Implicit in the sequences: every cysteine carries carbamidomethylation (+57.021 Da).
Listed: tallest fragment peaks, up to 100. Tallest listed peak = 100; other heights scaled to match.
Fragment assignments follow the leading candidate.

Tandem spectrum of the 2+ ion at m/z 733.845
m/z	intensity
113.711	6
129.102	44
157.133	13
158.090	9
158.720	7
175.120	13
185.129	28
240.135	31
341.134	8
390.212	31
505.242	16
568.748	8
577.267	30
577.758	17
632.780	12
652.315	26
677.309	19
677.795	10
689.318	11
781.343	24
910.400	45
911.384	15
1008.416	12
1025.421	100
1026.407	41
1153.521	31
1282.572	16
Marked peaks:
* 175.120 = y1 +R
* 390.212 = y3 +NT
* 505.242 = y4 +D
* 652.315 = y5 +F
* 781.343 = y6 +E
* 910.400 = y7 +E
* 1025.421 = y8 +D
* 1153.521 = y9 +K
* 577.267 = y9++
* 1282.572 = y10 +E
* 677.309 = y11++ +A
* 185.129 = b2 +LA
* 158.090 = y1-NH3
* 1008.416 = y8-NH3
* 568.748 = y9-NH3++
* 632.780 = y10-H2O++
* 157.133 = a2
Match: LAEKDEEFDNTR
Match probability: 99%
Chemical formula: C61H95N17O25; Calculated monoisotopic mass: 1465.6685 Da; Explained intensity: 70%; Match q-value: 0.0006; Observed mass: 1465.675 Da; Residues whose order the peaks leave open: N10-T11

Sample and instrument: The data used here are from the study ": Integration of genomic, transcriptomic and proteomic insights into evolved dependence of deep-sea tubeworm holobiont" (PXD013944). The sample: organism: Paraescarpia echinospica with endosymbiont; material: trophosome; setting: deep-sea cold seep. Proteins were cut into peptides with trypsin. Instrument of acquisition: LTQ Orbitrap.